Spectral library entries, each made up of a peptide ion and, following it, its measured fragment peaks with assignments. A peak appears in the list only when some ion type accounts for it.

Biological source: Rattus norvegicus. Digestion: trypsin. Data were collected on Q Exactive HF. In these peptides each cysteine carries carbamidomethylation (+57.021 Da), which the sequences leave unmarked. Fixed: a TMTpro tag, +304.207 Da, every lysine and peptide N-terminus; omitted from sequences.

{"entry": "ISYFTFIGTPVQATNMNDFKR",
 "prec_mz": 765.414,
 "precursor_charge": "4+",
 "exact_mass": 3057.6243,
 "ms2": [[120.08, 100, "imm F"], [136.08, 8, "imm Y"], [169.13, 14, "PV-28 internal"], [175.12, 4, "y1"], [197.13, 5, "PV internal"], [305.21, 4, "cleaved tag"], [325.19, 8, "PVQ internal"], [418.30, 15, "b1"], [505.33, 15, "b2"], [640.40, 4, "a3"], [650.38, 6, "b3-18"], [668.39, 43, "b3"], [754.49, 13, "y3"], [787.47, 5, "a4"], [815.46, 36, "b4"], [898.50, 75, "b5-18"], [916.51, 60, "b5"], [983.56, 5, "y5"], [1035.59, 8, "a6"], [1045.57, 23, "b6-18"], [1063.58, 33, "b6"], [1114.60, 7, "y6"], [1176.66, 6, "b7"], [1228.64, 10, "y7"], [1329.69, 23, "y8"], [1400.73, 35, "y9"], [1511.76, 17, "y10-17"], [1528.79, 55, "y10"], [1627.85, 18, "y11"], [1707.88, 11, "y12-17"], [1724.91, 94, "y12"], [1807.94, 6, "y13-18"], [1825.96, 12, "y13"], [1864.96, 33, "y14-18"], [1882.98, 41, "y14"], [1978.05, 7, "y15-18"], [1996.06, 7, "y15"]]}
Certainty: very high

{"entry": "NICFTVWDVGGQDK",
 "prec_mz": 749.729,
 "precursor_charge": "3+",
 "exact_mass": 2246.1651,
 "ms2": [[115.05, 3, "GG internal"], [120.08, 31, "imm F"], [159.09, 57, "imm W"], [173.13, 6, "TV-28 internal"], [186.09, 2, "GQ internal"], [201.12, 4, "TV internal"], [231.11, 14, "FT-18 internal"], [243.11, 3, "GGQ internal"], [249.12, 3, "FT internal"], [286.15, 4, "VW internal"], [302.11, 23, "WD internal"], [305.21, 9, "cleaved tag"], [338.70, 4, "y3-18^2"], [358.13, 2, "GGQD internal"], [401.18, 8, "VWD internal"], [419.26, 29, "b1"], [451.32, 47, "y1"], [502.23, 2, "TVWD internal"], [504.35, 11, "a2"], [532.34, 60, "b2"], [566.35, 50, "y2"], [664.38, 9, "a3"], [677.38, 9, "y3-17"], [692.37, 81, "b3"], [694.41, 14, "y3"], [734.40, 5, "y4-17"], [751.43, 31, "y4"], [790.44, 2, "y5-18"], [791.42, 8, "y5-17"], [808.45, 81, "y5"], [811.44, 10, "a4"], [839.44, 43, "b4"], [907.52, 19, "y6"], [912.49, 7, "a5"], [922.48, 100, "b5-18"], [940.49, 86, "b5"], [1011.56, 9, "a6"], [1021.54, 47, "b6-18"], [1039.56, 47, "b6"], [1208.62, 9, "y8"], [1225.64, 11, "b7"], [1340.66, 15, "b8"]]}
Certainty: very high

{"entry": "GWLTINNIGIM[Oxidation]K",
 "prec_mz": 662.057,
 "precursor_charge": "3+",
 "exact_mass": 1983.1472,
 "ms2": [[143.12, 12, "IG-28 internal"], [159.09, 5, "imm W"], [171.11, 6, "IG internal"], [187.14, 7, "LT-28 internal"], [200.14, 6, "IN-28 internal"], [215.14, 7, "LT internal"], [228.13, 12, "IN internal"], [229.09, 12, "NN internal"], [305.21, 16, "cleaved tag"], [342.18, 6, "INN internal"], [362.24, 8, "b1"], [451.32, 63, "y1"], [520.32, 6, "a2"], [534.36, 53, "y2-64"], [548.32, 31, "b2"], [598.36, 54, "y2"], [633.40, 12, "a3"], [647.44, 9, "y3-64"], [704.46, 65, "y4-64"], [711.44, 13, "y3"], [744.44, 72, "b4-18"], [762.45, 100, "b4"], [768.46, 57, "y4"], [857.52, 25, "b5-18"], [875.53, 30, "b5"], [881.54, 7, "y5"], [989.57, 23, "b6"], [1086.59, 20, "b7-17"], [1103.62, 49, "b7"], [1216.70, 8, "b8"], [1256.70, 8, "b9-17"]]}
Certainty: very high

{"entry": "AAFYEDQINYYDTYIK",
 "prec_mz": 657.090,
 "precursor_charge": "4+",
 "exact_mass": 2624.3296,
 "ms2": [[120.08, 17, "imm F"], [136.08, 100, "imm Y"], [217.08, 3, "DT internal"], [228.13, 4, "IN internal"], [244.09, 7, "DQ internal"], [250.12, 9, "NY-28 internal"], [278.11, 5, "NY internal"], [293.11, 5, "YE internal"], [305.21, 4, "cleaved tag"], [355.12, 3, "EDQ-18 internal"], [362.13, 4, "YDT-18 internal"], [373.14, 2, "EDQ internal"], [376.25, 8, "b1"], [380.14, 3, "YDT internal"], [408.14, 4, "YED internal"], [441.18, 3, "NYY internal"], [447.29, 21, "b2"], [451.32, 78, "y1"], [564.40, 44, "y2"], [566.36, 6, "a3"], [594.36, 60, "b3"], [727.47, 10, "y3"], [729.43, 4, "a4"], [757.42, 38, "b4"], [828.51, 5, "y4"], [886.46, 24, "b5"], [925.53, 2, "y5-18"], [943.54, 7, "y5"], [1001.49, 19, "b6"], [1101.55, 2, "a7"], [1106.60, 4, "y6"], [1111.54, 3, "b7-18"], [1129.55, 22, "b7"], [1242.63, 10, "b8"], [1356.68, 5, "b9"], [1519.74, 11, "b10"]]}
Certainty: very high

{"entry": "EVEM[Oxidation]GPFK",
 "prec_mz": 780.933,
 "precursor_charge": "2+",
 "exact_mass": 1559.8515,
 "ms2": [[305.21, 34, "cleaved tag"], [406.26, 20, "a1"], [434.26, 90, "b1"], [451.32, 71, "y1"], [505.33, 32, "a2"], [533.33, 53, "b2"], [634.37, 29, "a3"], [662.37, 86, "b3"], [695.44, 70, "y3"], [745.41, 38, "b4-64"], [752.46, 100, "y4"], [771.93, 13, "p-18^2"], [802.43, 35, "b5-64"], [809.40, 22, "b4"], [835.50, 65, "y5-64"], [866.42, 18, "b5"], [899.50, 20, "y5"], [964.54, 40, "y6-64"], [1010.54, 11, "y6-18"], [1028.54, 19, "y6"], [1046.55, 26, "b7-64"], [1063.61, 35, "y7-64"], [1110.55, 11, "b7"], [1127.61, 13, "y7"]]}
Certainty: very high